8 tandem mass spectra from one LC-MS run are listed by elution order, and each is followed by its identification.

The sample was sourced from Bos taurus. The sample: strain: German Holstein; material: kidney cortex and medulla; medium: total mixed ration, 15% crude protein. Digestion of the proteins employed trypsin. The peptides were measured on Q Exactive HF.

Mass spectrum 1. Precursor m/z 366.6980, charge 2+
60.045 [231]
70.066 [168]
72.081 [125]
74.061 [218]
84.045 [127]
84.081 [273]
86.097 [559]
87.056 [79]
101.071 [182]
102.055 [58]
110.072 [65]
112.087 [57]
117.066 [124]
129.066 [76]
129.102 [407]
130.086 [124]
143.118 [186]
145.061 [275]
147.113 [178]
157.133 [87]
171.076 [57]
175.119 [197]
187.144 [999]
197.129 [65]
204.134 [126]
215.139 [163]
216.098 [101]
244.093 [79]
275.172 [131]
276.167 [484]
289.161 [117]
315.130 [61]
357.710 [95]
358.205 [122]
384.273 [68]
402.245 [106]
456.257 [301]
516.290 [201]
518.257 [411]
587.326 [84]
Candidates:
  TLNEAGK: 0.95
PTMs: none | Elemental formula: C30H53N9O12 | Calculated mass: 731.3814 Da | Bonds covered: 4 of 6 | Precursor neutral mass: 731.381 Da
Peak annotations:
147.113	y1
204.134	y2
275.172	y3
518.257	y5
215.139	b2
129.102	y1-H2O
130.086	y1-NH3
197.129	b2-H2O
74.061	a1
187.144	a2
315.130	NEA internal
84.045	E-H2O immonium
84.081	K-NH3 immonium
86.097	L/I immonium
87.056	N immonium
102.055	E immonium

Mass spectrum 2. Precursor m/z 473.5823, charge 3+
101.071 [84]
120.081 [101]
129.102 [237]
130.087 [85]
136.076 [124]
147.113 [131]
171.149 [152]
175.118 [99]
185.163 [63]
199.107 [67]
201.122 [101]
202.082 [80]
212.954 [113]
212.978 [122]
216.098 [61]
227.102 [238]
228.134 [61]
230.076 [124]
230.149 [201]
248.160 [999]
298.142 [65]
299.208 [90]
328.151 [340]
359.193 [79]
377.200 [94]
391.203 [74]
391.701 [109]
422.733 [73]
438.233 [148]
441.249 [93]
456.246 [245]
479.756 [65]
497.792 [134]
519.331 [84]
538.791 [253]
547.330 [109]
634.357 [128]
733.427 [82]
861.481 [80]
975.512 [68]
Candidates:
  NDITNQVDLMKK: 0.99
PTMs: none | Elemental formula: C59H103N17O21S | Calculated mass: 1417.7235 Da | Bonds covered: 7 of 11 | Precursor neutral mass: 1417.725 Da
Peak annotations:
147.113	y1
519.331	y4
634.357	y5
733.427	y6
861.481	y7
538.791	y9++
230.076	b2
129.102	y1-H2O
130.087	y1-NH3
422.733	y7-NH3++
479.756	y8-NH3++
202.082	a2
456.246	QVDL internal
101.071	Q immonium

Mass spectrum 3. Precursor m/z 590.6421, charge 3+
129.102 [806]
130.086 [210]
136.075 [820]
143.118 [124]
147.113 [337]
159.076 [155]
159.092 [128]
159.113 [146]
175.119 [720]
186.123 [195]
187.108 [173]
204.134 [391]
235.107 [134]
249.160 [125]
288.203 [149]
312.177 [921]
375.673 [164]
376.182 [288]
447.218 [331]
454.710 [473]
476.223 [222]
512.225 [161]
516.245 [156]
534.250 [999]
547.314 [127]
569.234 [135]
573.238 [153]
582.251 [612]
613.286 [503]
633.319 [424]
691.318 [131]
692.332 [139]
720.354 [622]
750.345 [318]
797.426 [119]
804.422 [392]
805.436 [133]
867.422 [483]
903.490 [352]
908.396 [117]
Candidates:
  GKVVYEAGVFSVSAGDGK: 0.99
PTMs: none | Elemental formula: C79H124N20O26 | Calculated mass: 1768.8996 Da | Bonds covered: 10 of 17 | Precursor neutral mass: 1768.904 Da
Peak annotations:
147.113	y1
204.134	y2
376.182	y4
447.218	y5
534.250	y6
633.319	y7
720.354	y8
867.422	y9
186.123	b2
804.422	b8
903.490	b9
129.102	y1-H2O
130.086	y1-NH3
187.108	y2-NH3
516.245	y6-H2O
159.076	SA internal
235.107	FS internal
136.075	Y immonium

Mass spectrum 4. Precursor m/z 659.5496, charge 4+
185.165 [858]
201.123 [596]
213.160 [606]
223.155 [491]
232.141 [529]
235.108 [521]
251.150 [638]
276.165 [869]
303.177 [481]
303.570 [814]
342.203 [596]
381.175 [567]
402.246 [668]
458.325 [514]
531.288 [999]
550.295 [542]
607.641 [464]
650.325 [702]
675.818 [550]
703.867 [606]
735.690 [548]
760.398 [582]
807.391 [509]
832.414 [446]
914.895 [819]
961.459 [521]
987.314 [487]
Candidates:
  HIGELYSNNQHGFSEDFEEVQR: 0.90
PTMs: none | Elemental formula: C114H163N33O40 | Calculated mass: 2634.1735 Da | Bonds covered: 7 of 21 | Precursor neutral mass: 2634.169 Da
Peak annotations:
303.177	y2
402.246	y3
531.288	y4
807.391	y6
251.150	b2
550.295	b5
675.818	b12++
914.895	b16++
223.155	a2

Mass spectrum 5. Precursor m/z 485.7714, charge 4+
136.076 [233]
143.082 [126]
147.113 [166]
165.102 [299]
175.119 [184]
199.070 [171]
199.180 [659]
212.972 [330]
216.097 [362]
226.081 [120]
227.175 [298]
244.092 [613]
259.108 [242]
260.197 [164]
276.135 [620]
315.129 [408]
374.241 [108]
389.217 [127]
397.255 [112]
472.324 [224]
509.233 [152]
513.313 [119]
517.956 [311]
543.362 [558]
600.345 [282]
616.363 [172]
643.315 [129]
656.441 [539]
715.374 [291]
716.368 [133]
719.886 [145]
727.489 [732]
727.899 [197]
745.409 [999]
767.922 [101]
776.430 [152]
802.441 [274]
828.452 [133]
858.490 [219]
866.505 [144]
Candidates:
  FQIPPNAELKYEIHLK: 0.90
PTMs: none | Elemental formula: C92H142N22O24 | Calculated mass: 1939.0567 Da | Bonds covered: 7 of 15 | Precursor neutral mass: 1939.056 Da
Peak annotations:
147.113	y1
260.197	y2
397.255	y3
802.441	y6
727.899	y12++
776.430	y13++
517.956	y13+++
276.135	b2
389.217	b3
513.313	y8-H2O++
767.922	y13-NH3++
259.108	b2-NH3
509.233	PPNAE internal
136.076	Y immonium
Probable co-eluting peptide: NEALAALLR [z=2] - y1 175.119, b2 244.092, b3 315.129, y4 472.324, y5 543.362, y6 656.441

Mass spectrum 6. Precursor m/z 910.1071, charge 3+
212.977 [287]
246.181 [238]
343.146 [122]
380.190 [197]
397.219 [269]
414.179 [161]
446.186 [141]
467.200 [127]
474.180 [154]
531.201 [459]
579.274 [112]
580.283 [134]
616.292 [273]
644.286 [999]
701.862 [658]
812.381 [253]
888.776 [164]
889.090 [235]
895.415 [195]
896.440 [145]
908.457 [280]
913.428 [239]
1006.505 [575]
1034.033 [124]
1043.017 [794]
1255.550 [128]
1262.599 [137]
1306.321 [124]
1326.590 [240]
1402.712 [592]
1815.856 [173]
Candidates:
  (ac)-M(ox)FHGIPATPGMGAPGNKPELYEEVK: 0.90
PTMs: acetylation on the N-terminus and oxidation on M1 | Elemental formula: C122H186N30O37S2 | Calculated mass: 2727.3037 Da | Bonds covered: 9 of 24 | Precursor neutral mass: 2727.299 Da
Peak annotations:
246.181	y2
1006.505	y8
1402.712	y12
701.862	y12++
908.457	y17++
1043.017	y20++
474.180	b3
531.201	b4
644.286	b5
812.381	b7
913.428	b8
1255.550	b12
1326.590	b13
467.200	b4-CH4SO
580.283	b5-CH4SO
895.415	b8-H2O
1262.599	b13-CH4SO
446.186	a3
616.292	a5
888.776	p-CH4SO+++
343.146	PGMG internal
397.219	PGNK internal
414.179	PGMGA internal

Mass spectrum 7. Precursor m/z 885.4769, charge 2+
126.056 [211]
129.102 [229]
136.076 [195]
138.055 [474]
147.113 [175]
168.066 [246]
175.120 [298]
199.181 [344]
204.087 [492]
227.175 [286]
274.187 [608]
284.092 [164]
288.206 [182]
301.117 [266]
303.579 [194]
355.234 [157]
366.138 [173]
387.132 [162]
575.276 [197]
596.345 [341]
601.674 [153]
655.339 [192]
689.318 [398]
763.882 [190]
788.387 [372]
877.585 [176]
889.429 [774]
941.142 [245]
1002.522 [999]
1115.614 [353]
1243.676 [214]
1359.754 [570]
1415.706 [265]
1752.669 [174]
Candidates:
  LLQGDQILTVNGEDVR: 0.99
PTMs: none | Elemental formula: C75H128N22O27 | Calculated mass: 1768.9319 Da | Bonds covered: 11 of 15 | Precursor neutral mass: 1768.939 Da
Peak annotations:
175.120	y1
274.187	y2
575.276	y5
689.318	y6
788.387	y7
889.429	y8
1002.522	y9
1115.614	y10
1243.676	y11
1415.706	y13
227.175	b2
355.234	b3
655.339	b6
763.882	y14-NH3++
199.181	a2

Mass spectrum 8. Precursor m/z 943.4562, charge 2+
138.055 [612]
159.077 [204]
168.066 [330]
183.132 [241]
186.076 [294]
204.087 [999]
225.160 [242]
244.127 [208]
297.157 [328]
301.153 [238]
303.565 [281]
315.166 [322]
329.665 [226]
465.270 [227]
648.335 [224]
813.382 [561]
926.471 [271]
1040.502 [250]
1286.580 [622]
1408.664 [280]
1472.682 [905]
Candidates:
  GISGVSVDMNITYM(ox)SPAK: 0.90
PTMs: oxidation on M14 | Elemental formula: C80H132N20O28S2 | Calculated mass: 1884.8961 Da | Bonds covered: 6 of 17 | Precursor neutral mass: 1884.898 Da
Peak annotations:
813.382	y7
926.471	y8
1040.502	y9
1286.580	y11
1472.682	y13
315.166	b4
648.335	y6-CH4SO
297.157	b4-H2O
244.127	SGV internal